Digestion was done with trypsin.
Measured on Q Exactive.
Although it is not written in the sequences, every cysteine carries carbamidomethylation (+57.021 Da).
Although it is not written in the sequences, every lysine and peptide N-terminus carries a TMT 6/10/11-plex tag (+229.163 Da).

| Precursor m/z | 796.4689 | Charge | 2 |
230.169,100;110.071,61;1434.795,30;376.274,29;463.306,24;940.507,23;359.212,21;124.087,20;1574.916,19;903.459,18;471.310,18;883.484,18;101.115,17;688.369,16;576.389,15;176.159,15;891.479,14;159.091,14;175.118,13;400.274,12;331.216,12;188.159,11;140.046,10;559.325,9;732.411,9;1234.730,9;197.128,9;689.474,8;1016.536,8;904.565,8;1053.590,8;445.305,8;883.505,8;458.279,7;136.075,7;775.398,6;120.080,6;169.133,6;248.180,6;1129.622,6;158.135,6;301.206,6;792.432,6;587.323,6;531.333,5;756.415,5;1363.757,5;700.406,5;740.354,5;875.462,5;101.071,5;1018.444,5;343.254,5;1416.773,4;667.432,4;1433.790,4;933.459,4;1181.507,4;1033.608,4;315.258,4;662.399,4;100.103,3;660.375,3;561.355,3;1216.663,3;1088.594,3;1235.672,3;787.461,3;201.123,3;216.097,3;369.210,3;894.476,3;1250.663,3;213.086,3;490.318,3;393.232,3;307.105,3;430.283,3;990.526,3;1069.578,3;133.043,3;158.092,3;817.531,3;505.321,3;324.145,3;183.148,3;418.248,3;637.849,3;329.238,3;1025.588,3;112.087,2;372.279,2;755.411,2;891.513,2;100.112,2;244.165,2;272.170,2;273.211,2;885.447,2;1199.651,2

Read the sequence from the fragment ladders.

A neutral mass of 1590.923 Da follows from the precursor at m/z 796.4689 with charge 2+.

y fragments, read from the C-terminus, starting with one water and one proton (19.018):
y1 376.274: +357.256 = K(+229.16)
y2 463.306: +87.032 = S
y3 576.389: +113.083 = L/I
y4 689.474: +113.085 = L/I
y5 817.531: +128.057 = Q
y6 904.565: +87.034 = S
y7 1033.608: +129.043 = E
Mass difference, last y ion to MH+: 558.32 = a gap, not read here

b ions: N-terminus first, starting mass one proton (1.007):
b1 359.212: +358.205 = E with the terminal +229.16
b3 559.325: +200.113 = a gap that fits L/I + S, or T + V (order open)
b4 688.369: +129.044 = E
b5 775.398: +87.029 = S
b6 903.459: +128.061 = Q
b7 1016.536: +113.077 = L/I
b8 1129.622: +113.086 = L/I
b9 1216.663: +87.041 = S
Step from the last b ion to MH+ less water: 357.26 = K(+229.16)

The steps fix E[200.113 Da]ESQLLSK, where a mass stands for residues that they leave open. Leu and Ile weigh the same, so both are written L.

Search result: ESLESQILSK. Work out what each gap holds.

200.113: SL, 200.116 by calculation
Total: 1590.923 Da calculated, 1590.923 Da from the precursor.

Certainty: 99%
Matched peaks:
  101.07 Q immonium
  230.17 intact tag
  331.22 a1
  359.21 b1
  376.27 y1
  418.25 a2
  463.31 y2
  531.33 a3
  559.33 b3
  576.39 y3
  660.38 a4
  688.37 b4
  689.47 y4
  775.40 b5
  787.46 p-18(2+)
  817.53 y5
  875.46 a6
  885.45 b6-18
  903.46 b6
  904.57 y6
  1016.54 b7
  1033.61 y7
  1129.62 b8
  1216.66 b9